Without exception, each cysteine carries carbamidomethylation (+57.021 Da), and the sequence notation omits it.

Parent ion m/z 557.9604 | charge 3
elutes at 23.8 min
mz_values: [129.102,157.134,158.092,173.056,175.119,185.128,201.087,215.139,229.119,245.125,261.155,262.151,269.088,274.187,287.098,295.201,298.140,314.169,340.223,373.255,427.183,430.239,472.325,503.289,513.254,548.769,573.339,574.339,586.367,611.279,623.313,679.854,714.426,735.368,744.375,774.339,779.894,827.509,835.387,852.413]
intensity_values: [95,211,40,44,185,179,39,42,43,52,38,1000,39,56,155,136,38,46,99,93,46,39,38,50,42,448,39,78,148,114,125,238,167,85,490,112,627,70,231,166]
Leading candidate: IAELEQEREALNTR (0.99)
Elemental formula: C69H118N22O26 | Monoisotopic mass: 1670.8588 Da | Bonds covered: 7 of 13 | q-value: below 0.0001 | Source protein: Chemotaxis protein MotB (MXAN_0855, Q1DE07)
Fragment assignments:
m/z 157.13: a2
m/z 158.09: y1-NH3
m/z 175.12: y1
m/z 185.13: b2
m/z 201.09: int(AE)
m/z 314.17: b3
m/z 430.24: y7^2
m/z 503.29: y4
m/z 623.31: y10^2
m/z 679.85: y11^2
m/z 735.37: y12-H2O^2
m/z 744.38: y12^2
m/z 779.89: y13^2
Probably mixed in: DGNLQNVVVR [z=2] - b2 173.06, y2 274.19, b3 287.10, y3 373.26, y4 472.33, y5 586.37, y6 714.43, y7 827.51

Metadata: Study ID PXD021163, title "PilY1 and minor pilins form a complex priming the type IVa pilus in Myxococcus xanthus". This one is from Myxococcus xanthus DK 1622. Sample conditions: strain: DK1622 derivative. Proteolytic enzyme: trypsin. The instrument was Q Exactive.